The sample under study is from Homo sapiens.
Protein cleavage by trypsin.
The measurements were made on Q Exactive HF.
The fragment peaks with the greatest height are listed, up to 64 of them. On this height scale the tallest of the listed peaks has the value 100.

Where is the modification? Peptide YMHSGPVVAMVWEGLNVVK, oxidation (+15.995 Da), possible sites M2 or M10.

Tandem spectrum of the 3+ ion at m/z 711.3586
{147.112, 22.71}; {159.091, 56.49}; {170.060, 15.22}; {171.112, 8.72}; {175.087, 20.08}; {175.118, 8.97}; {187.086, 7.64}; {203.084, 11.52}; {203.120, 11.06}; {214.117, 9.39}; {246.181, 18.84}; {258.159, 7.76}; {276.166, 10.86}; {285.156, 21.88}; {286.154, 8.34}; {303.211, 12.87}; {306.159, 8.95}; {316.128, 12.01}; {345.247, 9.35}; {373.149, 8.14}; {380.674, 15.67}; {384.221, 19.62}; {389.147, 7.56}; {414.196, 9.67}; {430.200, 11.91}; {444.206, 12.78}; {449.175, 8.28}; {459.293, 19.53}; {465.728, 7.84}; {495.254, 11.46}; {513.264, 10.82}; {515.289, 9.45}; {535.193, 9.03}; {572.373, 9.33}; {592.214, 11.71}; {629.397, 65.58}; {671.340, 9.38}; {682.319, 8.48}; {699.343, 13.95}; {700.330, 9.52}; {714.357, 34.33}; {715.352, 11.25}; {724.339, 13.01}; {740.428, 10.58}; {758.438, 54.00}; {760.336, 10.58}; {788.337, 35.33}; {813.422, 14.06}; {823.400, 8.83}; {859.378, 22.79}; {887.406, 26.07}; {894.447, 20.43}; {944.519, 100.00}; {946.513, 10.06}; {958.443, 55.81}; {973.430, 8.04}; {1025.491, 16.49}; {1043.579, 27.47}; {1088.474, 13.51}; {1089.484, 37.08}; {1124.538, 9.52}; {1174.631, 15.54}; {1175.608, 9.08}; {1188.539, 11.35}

M2 carries the modification: YM(+15.99)HSGPVVAMVWEGLNVVK. Checked against b7 at 788.337, b8 at 887.406 and b9 at 958.443: M2 fits, no fit for M10.

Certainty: 0.98
Peak assignments: 944.519 [y8]; 629.397 [y6]; 159.091 [W immonium]; 958.443 [b9]; 758.438 [y7]; 1089.484 [b10]; 788.337 [b7]; 1043.579 [y9]; 887.406 [b8]; 147.112 [y1]; 285.156 [internal GLN]; 894.447 [b9-CH4SO]; 384.221 [internal GLNV]; 459.293 [y4]; 246.181 [y2]; 1174.631 [y10]; 724.339 [b7-CH4SO]; 444.206 [b8 2+]; 316.128 [internal WE]; 592.214 [b5]; 203.084 [internal AM]; 1188.539 [b11]; 740.428 [y7-H2O]; 414.196 [internal EGLN]; 214.117 [internal NV]; 345.247 [y3]; 572.373 [y5]; 535.193 [b4]; 171.112 [internal VA]; 286.154 [internal VW]; 373.149 [internal WEG]; 258.159 [internal VW-CO]